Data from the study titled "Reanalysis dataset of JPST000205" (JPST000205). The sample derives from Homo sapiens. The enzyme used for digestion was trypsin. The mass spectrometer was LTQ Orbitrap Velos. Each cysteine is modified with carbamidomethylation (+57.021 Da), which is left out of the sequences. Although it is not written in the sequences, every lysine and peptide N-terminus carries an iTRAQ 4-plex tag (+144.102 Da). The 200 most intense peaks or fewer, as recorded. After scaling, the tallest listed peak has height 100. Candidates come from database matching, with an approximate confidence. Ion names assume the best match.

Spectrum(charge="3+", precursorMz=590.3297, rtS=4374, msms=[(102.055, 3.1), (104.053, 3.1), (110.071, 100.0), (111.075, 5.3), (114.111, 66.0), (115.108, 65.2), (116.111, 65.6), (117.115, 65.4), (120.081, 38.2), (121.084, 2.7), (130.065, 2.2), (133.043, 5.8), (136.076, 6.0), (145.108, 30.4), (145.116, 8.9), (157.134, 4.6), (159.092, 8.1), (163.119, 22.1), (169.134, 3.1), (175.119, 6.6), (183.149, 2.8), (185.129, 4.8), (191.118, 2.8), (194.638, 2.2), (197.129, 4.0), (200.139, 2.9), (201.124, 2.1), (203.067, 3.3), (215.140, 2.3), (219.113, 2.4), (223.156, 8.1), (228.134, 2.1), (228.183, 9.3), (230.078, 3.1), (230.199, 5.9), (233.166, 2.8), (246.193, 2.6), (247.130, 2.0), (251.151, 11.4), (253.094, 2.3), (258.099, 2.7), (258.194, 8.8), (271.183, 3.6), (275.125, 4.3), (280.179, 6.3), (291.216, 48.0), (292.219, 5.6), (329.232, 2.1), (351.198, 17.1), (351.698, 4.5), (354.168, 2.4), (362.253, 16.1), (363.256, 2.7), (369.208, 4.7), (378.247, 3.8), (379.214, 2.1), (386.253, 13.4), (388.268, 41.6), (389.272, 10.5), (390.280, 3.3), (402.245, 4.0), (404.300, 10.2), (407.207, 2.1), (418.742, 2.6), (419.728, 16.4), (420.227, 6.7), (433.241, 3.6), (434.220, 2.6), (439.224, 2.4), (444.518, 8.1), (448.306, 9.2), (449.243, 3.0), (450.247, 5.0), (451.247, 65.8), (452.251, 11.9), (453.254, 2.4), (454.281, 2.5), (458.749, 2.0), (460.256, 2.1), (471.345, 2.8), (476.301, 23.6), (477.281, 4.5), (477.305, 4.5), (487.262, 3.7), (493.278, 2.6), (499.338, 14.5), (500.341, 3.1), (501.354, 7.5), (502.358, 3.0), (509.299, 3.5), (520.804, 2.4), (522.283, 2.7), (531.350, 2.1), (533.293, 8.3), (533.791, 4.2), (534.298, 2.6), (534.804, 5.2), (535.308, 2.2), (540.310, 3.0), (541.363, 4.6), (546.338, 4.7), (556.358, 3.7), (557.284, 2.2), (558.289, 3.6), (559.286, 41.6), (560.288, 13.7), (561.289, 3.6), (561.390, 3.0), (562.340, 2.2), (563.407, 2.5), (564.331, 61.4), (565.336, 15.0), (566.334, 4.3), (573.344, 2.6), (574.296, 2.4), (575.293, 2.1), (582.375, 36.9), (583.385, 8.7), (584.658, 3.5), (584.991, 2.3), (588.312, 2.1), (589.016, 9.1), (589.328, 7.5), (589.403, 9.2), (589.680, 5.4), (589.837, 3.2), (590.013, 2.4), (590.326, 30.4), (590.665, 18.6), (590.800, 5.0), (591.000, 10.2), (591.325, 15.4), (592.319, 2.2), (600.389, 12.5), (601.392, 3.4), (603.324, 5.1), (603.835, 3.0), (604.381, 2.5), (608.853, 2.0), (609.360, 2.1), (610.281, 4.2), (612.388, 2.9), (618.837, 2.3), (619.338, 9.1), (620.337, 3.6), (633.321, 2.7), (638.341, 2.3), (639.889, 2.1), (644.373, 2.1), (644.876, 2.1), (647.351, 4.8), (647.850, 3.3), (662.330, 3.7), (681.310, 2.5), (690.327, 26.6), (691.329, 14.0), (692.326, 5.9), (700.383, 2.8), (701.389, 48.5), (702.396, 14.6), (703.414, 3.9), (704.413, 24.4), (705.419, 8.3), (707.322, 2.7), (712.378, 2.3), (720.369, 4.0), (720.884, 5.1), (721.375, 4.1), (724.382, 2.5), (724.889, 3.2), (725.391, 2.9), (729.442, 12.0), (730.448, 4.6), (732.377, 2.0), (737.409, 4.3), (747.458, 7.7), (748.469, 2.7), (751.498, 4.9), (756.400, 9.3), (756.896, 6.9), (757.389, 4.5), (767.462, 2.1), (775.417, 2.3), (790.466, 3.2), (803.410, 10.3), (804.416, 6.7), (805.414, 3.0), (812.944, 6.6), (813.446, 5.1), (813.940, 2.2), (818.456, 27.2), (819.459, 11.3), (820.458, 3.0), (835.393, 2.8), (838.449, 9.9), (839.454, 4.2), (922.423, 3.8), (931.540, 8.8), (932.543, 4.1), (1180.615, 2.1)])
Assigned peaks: 110.071 H immonium | 111.075 H immonium 13C | 114.111 reporter ion | 115.108 reporter ion | 116.111 reporter ion | 117.115 reporter ion | 120.081 F immonium | 121.084 F immonium 13C | 133.043 C(cam) immonium | 145.108 cleaved tag | 191.118 internal AF-CO | 200.139 internal NL-CO | 219.113 internal AF | 223.156 internal LH-CO | 228.134 internal NL | 230.078 internal DN | 230.199 a1 | 247.130 internal HH-CO | 251.151 internal LH | 258.194 b1 | 275.125 internal HH | 291.216 y1 | 292.219 y1 13C | 329.232 b2 | 351.198 y4++ | 351.698 y4++ 13C | 419.728 y5++ | 420.227 y5++ 13C | 433.241 y2-H2O | 434.220 y2-NH3 | 448.306 a3 | 451.247 y2 | 452.251 y2 13C | 453.254 y2 13C2 | 476.301 b3 | 477.305 b3 13C | 533.293 y7++ | 533.791 y7++ 13C | 534.298 y7++ 13C2 | 534.804 b8++ | 535.308 b8++ 13C | 564.331 y3 | 565.336 y3 13C | 566.334 y3 13C2 | 584.658 prec-NH3+++ | 584.991 prec-NH3+++ 13C | 590.326 prec+++ | 590.665 prec+++ 13C | 591.000 prec+++ 13C2 | 591.325 prec+++ 13C3 | 638.341 y9-H2O++ | 647.351 y9++ | 647.850 y9++ 13C | 701.389 y4 | 702.396 y4 13C | 704.413 b5 | 705.419 b5 13C | 720.884 y10++ | 721.375 y10++ 13C | 756.400 y11++ | 756.896 y11++ 13C | 757.389 y11++ 13C2 | 790.466 a6 | 818.456 b6 | 819.459 b6 13C | 820.458 b6 13C2 | 838.449 y5 | 839.454 y5 13C | 931.540 b7 | 932.543 b7 13C | 1180.615 y8
Rank 1: LAFIDNLHHLCK
Match probability: 0.99
Mods: only the fixed ones
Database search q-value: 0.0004
Protein: Serine/threonine-protein kinase ATR (ATR, Q13535)
Residues: 780-791
Protein's organism: Homo sapiens
Precursor neutral mass: 1767.967 Da
Order not shown by the fragments: none
Likely interfering peptide: VHQLDVAIPLHLK [z=3] - 404.300 y2 | 509.299 b3 | 541.363 y3 | 737.409 b5 | 751.498 y5